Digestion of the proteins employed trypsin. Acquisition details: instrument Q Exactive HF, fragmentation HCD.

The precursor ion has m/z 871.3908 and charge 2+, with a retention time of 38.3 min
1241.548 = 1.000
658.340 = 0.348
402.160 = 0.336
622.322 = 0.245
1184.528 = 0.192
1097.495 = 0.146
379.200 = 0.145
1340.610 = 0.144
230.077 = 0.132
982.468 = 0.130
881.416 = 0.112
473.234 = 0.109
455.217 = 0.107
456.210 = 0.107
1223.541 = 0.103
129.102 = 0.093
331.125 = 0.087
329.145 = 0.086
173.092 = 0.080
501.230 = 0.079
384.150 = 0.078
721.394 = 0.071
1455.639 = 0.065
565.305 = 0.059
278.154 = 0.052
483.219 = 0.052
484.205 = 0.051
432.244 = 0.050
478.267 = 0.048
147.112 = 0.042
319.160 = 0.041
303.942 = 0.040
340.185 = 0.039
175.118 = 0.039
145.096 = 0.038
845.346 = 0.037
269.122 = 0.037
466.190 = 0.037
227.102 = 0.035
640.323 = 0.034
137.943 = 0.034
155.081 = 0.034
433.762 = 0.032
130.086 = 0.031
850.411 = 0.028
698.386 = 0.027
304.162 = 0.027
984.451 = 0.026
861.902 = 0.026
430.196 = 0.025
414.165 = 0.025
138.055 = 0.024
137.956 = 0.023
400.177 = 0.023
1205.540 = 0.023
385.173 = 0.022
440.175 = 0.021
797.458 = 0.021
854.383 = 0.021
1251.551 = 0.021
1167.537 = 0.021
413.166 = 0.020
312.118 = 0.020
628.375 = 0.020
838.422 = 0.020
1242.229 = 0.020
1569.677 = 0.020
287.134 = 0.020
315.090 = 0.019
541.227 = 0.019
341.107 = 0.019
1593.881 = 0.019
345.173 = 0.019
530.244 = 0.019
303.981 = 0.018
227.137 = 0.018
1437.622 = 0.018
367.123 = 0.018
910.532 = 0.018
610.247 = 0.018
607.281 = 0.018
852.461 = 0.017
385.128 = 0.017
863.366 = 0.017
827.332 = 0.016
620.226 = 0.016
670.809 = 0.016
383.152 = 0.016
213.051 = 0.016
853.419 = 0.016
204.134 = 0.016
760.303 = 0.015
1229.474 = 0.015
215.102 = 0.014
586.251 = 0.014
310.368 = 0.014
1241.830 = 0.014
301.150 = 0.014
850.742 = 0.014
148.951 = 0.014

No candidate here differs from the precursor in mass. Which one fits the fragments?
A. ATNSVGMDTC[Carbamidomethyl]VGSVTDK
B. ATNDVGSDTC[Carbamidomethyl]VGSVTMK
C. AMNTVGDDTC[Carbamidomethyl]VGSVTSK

ATNDVGSDTC[Carbamidomethyl]VGSVTMK, candidate B.

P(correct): 99%
What each peak is:
mz,ion
129.10,y1-18
130.09,y1-17
145.10,a2
147.11,y1
155.08,b2-18
173.09,b2
215.10,int DV
230.08,int ND
269.12,b3-18
278.15,y2
287.13,b3
329.15,int NDV
331.13,int TND
345.17,int GSVT
379.20,y3
384.15,b4-18
402.16,b4
430.20,int TNDV
473.23,a5
478.27,y4
483.22,b5-18
484.21,b5-17
501.23,b5
541.23,b6-17
565.31,y5
622.32,y6
670.81,y13^2+
721.39,y7
760.30,b8
881.42,y8
982.47,y9
1097.50,y10
1184.53,y11
1223.54,y12-18
1241.55,y12
1340.61,y13
1437.62,y14-18
1455.64,y14
1569.68,y15